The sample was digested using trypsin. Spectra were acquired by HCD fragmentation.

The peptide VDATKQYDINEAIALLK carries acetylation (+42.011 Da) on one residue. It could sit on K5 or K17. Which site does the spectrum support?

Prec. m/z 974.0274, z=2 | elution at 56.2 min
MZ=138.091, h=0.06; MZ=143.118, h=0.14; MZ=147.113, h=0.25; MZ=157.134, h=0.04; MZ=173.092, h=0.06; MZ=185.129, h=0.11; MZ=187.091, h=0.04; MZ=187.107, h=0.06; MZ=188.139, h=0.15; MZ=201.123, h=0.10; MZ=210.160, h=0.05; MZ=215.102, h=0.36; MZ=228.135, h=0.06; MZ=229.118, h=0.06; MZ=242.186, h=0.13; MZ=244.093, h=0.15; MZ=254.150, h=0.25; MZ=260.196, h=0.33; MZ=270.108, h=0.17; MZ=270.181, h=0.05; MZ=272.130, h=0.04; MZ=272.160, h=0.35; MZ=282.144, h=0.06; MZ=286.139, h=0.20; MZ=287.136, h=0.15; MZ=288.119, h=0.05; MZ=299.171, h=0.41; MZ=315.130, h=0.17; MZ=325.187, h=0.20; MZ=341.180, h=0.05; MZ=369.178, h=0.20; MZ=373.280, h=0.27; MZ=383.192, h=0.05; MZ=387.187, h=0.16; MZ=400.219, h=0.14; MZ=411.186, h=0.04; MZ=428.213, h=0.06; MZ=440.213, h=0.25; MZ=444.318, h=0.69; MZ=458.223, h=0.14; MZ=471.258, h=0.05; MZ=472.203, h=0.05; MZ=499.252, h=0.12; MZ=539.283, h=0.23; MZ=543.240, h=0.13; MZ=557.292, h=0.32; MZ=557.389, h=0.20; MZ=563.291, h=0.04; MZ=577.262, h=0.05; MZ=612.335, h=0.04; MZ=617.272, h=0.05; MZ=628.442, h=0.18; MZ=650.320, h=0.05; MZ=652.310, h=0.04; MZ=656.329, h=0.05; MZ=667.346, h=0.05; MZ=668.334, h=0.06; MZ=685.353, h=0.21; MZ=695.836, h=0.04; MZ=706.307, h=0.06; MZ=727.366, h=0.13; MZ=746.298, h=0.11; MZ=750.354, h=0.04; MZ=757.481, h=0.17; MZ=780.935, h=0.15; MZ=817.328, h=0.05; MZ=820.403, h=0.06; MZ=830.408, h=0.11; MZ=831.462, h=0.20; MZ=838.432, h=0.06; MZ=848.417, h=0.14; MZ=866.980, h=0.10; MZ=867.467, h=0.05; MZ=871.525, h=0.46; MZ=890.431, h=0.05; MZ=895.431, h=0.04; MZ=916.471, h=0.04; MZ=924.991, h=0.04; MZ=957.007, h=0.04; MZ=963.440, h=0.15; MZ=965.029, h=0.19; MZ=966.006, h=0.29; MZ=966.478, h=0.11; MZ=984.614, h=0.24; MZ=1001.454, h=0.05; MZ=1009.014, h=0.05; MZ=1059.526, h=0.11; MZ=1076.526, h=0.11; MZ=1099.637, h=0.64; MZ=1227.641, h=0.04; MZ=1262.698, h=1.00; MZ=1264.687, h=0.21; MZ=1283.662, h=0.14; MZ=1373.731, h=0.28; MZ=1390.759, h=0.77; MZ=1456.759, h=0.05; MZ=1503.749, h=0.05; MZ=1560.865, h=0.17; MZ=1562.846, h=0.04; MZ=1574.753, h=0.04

Position of the modification: K5. Written out: VDATK[Acetyl]QYDINEAIALLK. y4 at 444.318, y11 at 1262.698 and y12 at 1390.759 will fit K5 but will not fit K17.

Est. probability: 0.90
Peak identities:
- y11, 1262.70
- y12, 1390.76
- y4, 444.32
- y10, 1099.64
- y8, 871.53
- int. K[Acetyl]Q, 299.17
- b2, 215.10
- int. TK[Acetyl], 272.16
- y2, 260.20
- b5, 557.29
- y12-NH3, 1373.73
- y3, 373.28
- int. TK[Acetyl]-H2O, 254.15
- y1, 147.11
- y9, 984.61
- b5-H2O, 539.28
- b6, 685.35
- y14^2, 831.46
- b4-H2O, 369.18
- b3, 286.14
- precursor-H2O^2, 965.03
- y6, 628.44
- y7, 757.48
- int. DAT-H2O, 270.11
- int. NEA, 315.13
- y13, 1560.87
- b4, 387.19
- b8, 963.44
- y13^2, 780.94
- int. NE, 244.09
- b7, 848.42
- int. DATK[Acetyl], 458.22
- int. TK[Acetyl]Q, 400.22
- imm K(ac), 143.12
- y2-H2O, 242.19
- b7-H2O, 830.41
- int. AI, 185.13
- b9, 1076.53
- y15^2, 866.98
- int. DI-CO, 201.12
- int. INEA, 428.21
- int. DI, 229.12
- int. AT, 173.09
- int. IN, 228.14
- a2, 187.11
- int. ATK[Acetyl]Q, 471.26
- int. DAT, 288.12
- int. K[Acetyl]QYD, 577.26
- b6-H2O, 667.35
- int. DINE, 472.20
- int. AI-CO, 157.13